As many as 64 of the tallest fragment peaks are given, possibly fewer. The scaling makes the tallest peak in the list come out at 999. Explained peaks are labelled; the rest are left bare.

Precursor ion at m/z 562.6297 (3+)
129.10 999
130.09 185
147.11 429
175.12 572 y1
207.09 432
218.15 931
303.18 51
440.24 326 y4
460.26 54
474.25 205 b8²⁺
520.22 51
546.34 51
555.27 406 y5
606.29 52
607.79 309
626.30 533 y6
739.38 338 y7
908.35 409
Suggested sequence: LKQHDDPLLADAGHR
Probability: 90%
Chemical formula: C72H116N24O23; Theoretical neutral mass: 1684.8645 Da; Error: +1.6 ppm; Cleavages seen: 5 of 14; Protein match: 3-hydroxyisobutyryl-CoA hydrolase (PP_1412, Q88N06); Residues: 262-276; Protein's organism: Pseudomonas putida; Precursor neutral mass: 1684.867 Da; Order taken from the database: L1-L8, A12-H14

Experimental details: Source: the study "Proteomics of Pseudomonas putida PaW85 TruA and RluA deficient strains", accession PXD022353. Derived from Pseudomonas putida KT2440. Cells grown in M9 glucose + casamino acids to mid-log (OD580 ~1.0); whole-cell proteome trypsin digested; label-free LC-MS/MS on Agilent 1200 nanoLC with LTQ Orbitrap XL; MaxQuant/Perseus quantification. Sample details: strain: PaW85 (KT2440 isogenic); material: whole cells; genotype: wild type; medium: M9 glucose + casamino acids; time: mid-log phase. Proteolysis was carried out with trypsin. Spectra from LTQ Orbitrap XL.